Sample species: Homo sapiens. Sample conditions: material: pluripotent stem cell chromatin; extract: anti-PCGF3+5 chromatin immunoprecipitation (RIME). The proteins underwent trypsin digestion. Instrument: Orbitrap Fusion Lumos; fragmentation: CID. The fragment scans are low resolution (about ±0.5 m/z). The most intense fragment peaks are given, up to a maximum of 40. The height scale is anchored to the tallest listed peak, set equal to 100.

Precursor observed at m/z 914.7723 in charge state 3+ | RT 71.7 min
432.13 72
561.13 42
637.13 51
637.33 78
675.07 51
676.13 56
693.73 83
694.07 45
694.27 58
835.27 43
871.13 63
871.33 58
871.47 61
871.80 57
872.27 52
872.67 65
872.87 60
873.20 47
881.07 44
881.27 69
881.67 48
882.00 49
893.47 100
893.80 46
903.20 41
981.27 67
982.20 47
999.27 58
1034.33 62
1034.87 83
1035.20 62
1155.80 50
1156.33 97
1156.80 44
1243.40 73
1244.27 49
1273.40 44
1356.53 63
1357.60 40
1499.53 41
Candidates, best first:
1. [+304.2071]-DQQSAFYEILN[-17.0265]M[+15.9949]PNLNEEQR (very low, 25%)
2. [+304.2071]-DQQSAFYEILNM[+15.9949]PN[-17.0265]LNEEQR (very low, 15%)
3. something else (low, 60%)
Measured neutral mass: 2741.295 Da
Fragment assignments under the best match: [(432.13, "y3"), (561.13, "y4"), (675.07, "y5"), (999.27, "y8"), (1243.40, "y10"), (1356.53, "y11"), (881.27, "y14^2"), (676.13, "b3"), (981.27, "b6"), (1273.40, "b8"), (1499.53, "b10"), (1034.87, "b15^2"), (1156.33, "b17^2"), (982.20, "b6 13C"), (1244.27, "y10 13C"), (1357.60, "y11 13C")]